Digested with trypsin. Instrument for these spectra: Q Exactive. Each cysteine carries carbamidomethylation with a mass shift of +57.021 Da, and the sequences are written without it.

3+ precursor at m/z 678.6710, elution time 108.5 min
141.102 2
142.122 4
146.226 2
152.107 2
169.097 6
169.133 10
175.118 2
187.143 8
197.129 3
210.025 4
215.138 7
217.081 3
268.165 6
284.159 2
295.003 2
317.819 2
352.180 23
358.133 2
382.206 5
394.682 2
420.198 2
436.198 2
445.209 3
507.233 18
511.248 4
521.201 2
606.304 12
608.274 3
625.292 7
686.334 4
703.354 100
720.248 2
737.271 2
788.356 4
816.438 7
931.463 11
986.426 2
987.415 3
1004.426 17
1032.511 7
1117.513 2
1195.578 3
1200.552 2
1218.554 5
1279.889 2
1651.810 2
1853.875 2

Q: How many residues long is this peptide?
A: 18 residues.

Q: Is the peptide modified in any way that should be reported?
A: No modification to report.

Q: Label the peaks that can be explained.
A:
175.118  y1
420.198  y3
507.233  y4
606.304  y5
703.354  y6
352.180  y6²⁺
816.438  y7
931.463  y8
1032.511  y9
1195.578  y10
215.138  b2
1218.554  b11
197.129  b2-H2O
1200.552  b11-H2O
187.143  a2
141.102  int PA-CO
169.097  int PA
217.081  int TD
268.165  int PAV
284.159  int PVS
358.133  int NEN
382.206  int PAVN
511.248  int PAVNE
521.201  int NENY
625.292  int PAVNEN

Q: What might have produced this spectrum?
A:
1) LTPAVNENYTDIPVSNMR	98%